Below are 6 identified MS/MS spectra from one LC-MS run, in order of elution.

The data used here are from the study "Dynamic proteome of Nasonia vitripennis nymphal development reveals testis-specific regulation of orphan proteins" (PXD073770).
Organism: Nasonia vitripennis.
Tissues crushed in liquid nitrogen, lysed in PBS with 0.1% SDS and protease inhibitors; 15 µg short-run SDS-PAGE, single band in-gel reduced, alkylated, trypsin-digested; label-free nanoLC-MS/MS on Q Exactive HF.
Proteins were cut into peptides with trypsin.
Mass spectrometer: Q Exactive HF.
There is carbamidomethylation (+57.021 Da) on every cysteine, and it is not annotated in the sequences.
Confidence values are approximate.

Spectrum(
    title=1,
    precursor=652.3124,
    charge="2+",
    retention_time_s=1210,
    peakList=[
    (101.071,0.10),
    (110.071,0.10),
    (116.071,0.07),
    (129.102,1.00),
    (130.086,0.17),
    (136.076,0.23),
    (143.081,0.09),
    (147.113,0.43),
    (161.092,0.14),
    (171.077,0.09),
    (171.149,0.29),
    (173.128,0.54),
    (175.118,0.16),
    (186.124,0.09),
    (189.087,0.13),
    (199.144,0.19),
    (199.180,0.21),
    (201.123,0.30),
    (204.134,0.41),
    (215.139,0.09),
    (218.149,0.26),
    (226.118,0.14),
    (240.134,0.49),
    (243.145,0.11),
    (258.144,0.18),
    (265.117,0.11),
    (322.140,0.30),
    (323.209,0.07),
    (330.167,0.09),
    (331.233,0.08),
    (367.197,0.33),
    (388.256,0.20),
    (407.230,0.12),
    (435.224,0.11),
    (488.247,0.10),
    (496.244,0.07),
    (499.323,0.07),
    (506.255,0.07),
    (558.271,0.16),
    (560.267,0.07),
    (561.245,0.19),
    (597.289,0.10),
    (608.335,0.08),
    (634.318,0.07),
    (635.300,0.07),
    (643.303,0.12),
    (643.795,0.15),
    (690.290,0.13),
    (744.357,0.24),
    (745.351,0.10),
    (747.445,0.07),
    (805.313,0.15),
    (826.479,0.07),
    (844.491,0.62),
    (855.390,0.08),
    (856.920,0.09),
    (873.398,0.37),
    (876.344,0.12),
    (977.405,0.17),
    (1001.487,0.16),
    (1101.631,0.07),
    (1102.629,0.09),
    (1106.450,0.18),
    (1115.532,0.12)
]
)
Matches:
#1 STNKEFTEYGK (0.99)
Labelled peaks:
129.102  y(1)-H2O
147.113  y(1)
204.134  y(2)
873.398  y(7)
367.197  y(3)
744.357  y(6)
136.076  imm Y
130.086  y(1)-NH3
558.271  y(9)++
1001.487  y(8)
643.795  parent-NH3++
161.092  a(2)
189.087  b(2)
643.303  parent-H2O++
1115.532  y(9)
597.289  y(5)
186.124  y(2)-H2O
171.077  b(2)-H2O
855.390  y(7)-H2O
560.267  b(5)
496.244  y(4)

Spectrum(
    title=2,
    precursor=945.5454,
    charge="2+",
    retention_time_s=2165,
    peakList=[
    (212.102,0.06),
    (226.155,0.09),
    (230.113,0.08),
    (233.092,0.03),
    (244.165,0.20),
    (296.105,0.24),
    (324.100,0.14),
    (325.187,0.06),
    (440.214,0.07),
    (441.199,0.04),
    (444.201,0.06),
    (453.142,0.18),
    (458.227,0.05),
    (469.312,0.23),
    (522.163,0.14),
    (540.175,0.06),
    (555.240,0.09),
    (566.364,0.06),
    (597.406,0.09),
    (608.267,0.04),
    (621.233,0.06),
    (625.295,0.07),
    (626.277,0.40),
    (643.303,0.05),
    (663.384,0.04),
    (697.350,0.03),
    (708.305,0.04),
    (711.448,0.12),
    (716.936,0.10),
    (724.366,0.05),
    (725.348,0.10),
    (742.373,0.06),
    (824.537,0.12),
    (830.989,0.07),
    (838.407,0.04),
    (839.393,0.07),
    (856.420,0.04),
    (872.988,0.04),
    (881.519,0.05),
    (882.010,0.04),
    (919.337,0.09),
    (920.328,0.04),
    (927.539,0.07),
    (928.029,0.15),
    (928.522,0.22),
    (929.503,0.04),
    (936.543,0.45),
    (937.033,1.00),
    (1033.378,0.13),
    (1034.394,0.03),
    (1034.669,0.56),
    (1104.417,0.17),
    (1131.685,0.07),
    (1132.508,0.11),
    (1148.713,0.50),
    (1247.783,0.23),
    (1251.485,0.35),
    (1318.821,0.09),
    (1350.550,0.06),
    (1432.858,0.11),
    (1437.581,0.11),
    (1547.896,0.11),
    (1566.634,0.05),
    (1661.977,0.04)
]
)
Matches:
#1 QTLDNAVNPILNKPKPK (0.99)
Labelled peaks:
937.033  parent-NH3++
1034.669  y(9)
1148.713  y(10)
936.543  parent-H2O++
626.277  b(6)-NH3
1247.783  y(11)
469.312  y(4)
244.165  y(2)
824.537  y(7)
711.448  y(6)
1432.858  y(13)
1547.896  y(14)
725.348  b(7)-NH3
716.936  y(13)++
555.240  b(5)-NH3
1318.821  y(12)
226.155  y(2)-H2O
597.406  y(5)
230.113  b(2)
830.989  y(15)++
625.295  b(6)-H2O
440.214  b(4)-H2O
1131.685  y(10)-NH3
839.393  b(8)-NH3
566.364  internal-PILNK
325.187  b(3)-H2O
212.102  b(2)-H2O
742.373  b(7)
724.366  b(7)-H2O
643.303  b(6)
881.519  y(16)++
458.227  b(4)
441.199  b(4)-NH3
856.420  b(8)
838.407  b(8)-H2O
Another precursor seems to contribute: CYESVFANGCEECHK, charge 2, m/z 945.36; its peaks: b(2) 324.100, y(3) 444.201, b(3) 453.142, b(4) 540.175, y(7) 919.337, y(8) 1033.378, y(9) 1104.417, y(10) 1251.485, y(11) 1350.550, y(12) 1437.581, y(13) 1566.634

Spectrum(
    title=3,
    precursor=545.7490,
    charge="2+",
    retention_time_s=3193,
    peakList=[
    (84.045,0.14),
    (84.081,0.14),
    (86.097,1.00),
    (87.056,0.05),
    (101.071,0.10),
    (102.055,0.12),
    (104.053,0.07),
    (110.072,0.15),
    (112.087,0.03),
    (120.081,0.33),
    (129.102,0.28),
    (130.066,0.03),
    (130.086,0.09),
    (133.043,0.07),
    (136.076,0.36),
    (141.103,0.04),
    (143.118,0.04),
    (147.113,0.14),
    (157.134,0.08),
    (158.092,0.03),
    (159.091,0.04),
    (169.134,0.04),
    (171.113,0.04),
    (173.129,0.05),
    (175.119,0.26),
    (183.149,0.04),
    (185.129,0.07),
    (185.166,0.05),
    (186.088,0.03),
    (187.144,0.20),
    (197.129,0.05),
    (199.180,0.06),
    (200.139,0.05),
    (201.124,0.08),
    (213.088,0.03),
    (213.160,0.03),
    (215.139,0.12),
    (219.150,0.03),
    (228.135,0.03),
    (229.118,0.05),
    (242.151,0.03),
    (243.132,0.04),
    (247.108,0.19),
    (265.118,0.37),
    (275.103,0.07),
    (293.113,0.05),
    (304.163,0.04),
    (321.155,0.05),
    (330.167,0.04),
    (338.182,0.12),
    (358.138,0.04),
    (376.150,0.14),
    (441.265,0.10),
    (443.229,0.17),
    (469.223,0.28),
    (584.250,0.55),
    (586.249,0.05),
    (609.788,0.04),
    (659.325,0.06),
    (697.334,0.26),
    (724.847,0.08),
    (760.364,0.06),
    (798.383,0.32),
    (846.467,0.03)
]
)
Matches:
#1 EYTLDMYR (0.99)
Labelled peaks:
86.097  imm L/I
584.250  y(4)
265.118  a(2)
136.076  imm Y
798.383  y(6)
469.223  y(3)
175.119  y(1)
697.334  y(5)
187.144  internal-TL-CO
376.150  b(3)-H2O
84.045  imm E-H2O
338.182  y(2)
102.055  a(1)
215.139  internal-TL
201.124  internal-LD-CO
275.103  b(2)-H2O
104.053  imm M
321.155  y(2)-NH3
293.113  b(2)
229.118  internal-LD
197.129  internal-TL-H2O
330.167  internal-TLD
158.092  y(1)-NH3
112.087  imm R-NH3

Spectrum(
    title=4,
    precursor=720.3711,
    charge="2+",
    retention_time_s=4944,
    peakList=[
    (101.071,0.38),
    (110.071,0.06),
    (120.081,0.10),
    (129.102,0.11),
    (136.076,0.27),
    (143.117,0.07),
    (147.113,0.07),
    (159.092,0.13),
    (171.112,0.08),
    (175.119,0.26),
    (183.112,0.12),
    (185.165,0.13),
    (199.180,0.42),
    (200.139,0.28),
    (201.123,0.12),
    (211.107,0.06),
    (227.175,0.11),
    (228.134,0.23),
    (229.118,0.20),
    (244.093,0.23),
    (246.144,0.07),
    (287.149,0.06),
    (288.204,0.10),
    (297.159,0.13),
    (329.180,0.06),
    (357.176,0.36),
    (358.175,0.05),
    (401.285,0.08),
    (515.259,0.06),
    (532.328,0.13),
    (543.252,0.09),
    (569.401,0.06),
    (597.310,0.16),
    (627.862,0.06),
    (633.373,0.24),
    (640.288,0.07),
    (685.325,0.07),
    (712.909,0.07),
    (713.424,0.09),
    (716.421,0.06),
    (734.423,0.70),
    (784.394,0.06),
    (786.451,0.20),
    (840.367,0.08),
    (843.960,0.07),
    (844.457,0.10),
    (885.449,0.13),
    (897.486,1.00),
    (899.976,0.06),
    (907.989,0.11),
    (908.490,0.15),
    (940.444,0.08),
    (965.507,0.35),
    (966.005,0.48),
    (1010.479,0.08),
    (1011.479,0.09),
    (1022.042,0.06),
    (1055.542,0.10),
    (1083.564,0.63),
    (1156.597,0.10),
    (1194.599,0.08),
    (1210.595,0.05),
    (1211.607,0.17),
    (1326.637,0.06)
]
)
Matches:
#1 LDQWYTTMLLR (0.99)
Labelled peaks:
897.486  y(7)
734.423  y(6)
1083.564  y(8)
199.180  internal-LL-CO
101.071  imm Q
357.176  b(3)
136.076  imm Y
175.119  y(1)
633.373  y(5)
244.093  internal-DQ
229.118  b(2)
597.310  y(9)-H2O++
532.328  y(4)
159.092  imm W
201.123  a(2)
227.175  internal-LL
288.204  y(2)
543.252  b(4)
1194.599  y(9)-NH3
401.285  y(3)
1326.637  y(10)
515.259  a(4)
329.180  a(3)
211.107  b(2)-H2O
Another precursor seems to contribute: VALTGLTVAEYFR, charge 2, m/z 720.40; its peaks: b(2) 171.112, y(5) 685.325, y(6) 784.394, y(7) 885.449, y(10) 1156.597

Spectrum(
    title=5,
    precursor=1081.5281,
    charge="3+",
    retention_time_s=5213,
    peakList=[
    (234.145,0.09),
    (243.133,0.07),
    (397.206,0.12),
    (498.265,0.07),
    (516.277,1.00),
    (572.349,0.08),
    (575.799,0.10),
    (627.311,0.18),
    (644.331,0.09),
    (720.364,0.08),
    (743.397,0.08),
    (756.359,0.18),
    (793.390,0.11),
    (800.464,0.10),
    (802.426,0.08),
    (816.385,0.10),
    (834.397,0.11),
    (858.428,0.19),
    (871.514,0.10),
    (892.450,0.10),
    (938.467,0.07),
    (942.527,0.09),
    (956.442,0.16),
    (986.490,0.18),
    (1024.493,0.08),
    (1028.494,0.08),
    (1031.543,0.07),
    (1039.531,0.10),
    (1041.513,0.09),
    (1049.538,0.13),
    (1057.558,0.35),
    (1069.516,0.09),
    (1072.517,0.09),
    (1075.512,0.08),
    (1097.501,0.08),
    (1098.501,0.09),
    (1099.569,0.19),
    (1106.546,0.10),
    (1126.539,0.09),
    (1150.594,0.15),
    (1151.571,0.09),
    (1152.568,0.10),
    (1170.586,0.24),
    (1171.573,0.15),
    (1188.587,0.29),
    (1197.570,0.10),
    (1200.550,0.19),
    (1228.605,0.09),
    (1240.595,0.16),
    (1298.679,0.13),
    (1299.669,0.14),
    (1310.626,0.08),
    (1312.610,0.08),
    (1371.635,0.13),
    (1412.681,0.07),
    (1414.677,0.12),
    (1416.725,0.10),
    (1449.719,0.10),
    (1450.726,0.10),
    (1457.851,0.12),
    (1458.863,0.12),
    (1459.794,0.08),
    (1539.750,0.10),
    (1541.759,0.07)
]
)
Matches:
#1 YVSTGPAGTPSGIPGLEMLDAELQDVQPGQSK (0.90)
Labelled peaks:
516.277  y(5)
1188.587  b(13)
1170.586  b(13)-H2O
858.428  y(8)
1099.569  y(10)
986.490  y(9)
627.311  y(6)-NH3
1299.669  y(12)
397.206  internal-PGLE
1414.677  y(13)
834.397  b(9)
816.385  b(9)-H2O
234.145  y(2)
1228.605  y(11)
644.331  y(6)
1075.512  b(12)
743.397  y(7)
498.265  y(5)-H2O

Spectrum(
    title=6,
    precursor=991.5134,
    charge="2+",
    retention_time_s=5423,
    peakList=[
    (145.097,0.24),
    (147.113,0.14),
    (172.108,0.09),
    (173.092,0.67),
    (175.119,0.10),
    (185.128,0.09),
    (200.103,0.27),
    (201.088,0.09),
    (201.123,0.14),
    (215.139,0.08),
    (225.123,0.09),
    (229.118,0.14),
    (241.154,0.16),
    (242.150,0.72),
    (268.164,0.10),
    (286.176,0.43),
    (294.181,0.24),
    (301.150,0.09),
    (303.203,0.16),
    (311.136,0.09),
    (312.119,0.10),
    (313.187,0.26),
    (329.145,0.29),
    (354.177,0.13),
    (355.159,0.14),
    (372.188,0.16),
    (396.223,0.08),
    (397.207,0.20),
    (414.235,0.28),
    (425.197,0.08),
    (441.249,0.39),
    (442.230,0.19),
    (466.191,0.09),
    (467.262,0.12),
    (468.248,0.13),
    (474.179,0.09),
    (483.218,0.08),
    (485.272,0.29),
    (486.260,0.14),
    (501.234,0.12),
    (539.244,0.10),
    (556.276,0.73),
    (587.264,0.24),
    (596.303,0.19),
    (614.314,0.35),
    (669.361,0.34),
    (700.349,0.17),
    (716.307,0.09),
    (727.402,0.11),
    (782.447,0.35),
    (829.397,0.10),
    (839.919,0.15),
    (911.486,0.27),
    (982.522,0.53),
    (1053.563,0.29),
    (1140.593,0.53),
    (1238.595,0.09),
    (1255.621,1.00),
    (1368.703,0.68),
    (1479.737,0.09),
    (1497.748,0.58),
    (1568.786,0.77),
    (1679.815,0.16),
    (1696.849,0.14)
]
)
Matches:
#1 TAIQAEIDSAAELIDFFK (0.99)
Labelled peaks:
1255.621  y(11)
1568.786  y(14)
556.276  y(4)
242.150  internal-IQ
1368.703  y(12)
173.092  b(2)
1497.748  y(13)
982.522  y(8)
1140.593  y(10)
286.176  b(3)
441.249  y(3)
782.447  y(6)
614.314  b(6)
669.361  y(5)
485.272  b(5)
329.145  internal-QAE
1053.563  y(9)
414.235  b(4)
911.486  y(7)
200.103  internal-QA
313.187  internal-AIQ
294.181  y(2)
145.097  a(2)
397.207  b(4)-NH3
442.230  internal-IQAE
596.303  b(6)-H2O
1679.815  y(15)-NH3
839.919  y(15)-H2O++
147.113  y(1)
201.123  internal-ID-CO
229.118  internal-ID
1696.849  y(15)
468.248  b(5)-NH3
467.262  b(5)-H2O
727.402  b(7)
268.164  b(3)-H2O
172.108  internal-QA-CO
1479.737  y(13)-H2O
201.088  internal-AE
311.136  internal-QAE-H2O
185.128  internal-AI
1238.595  y(11)-NH3
396.223  b(4)-H2O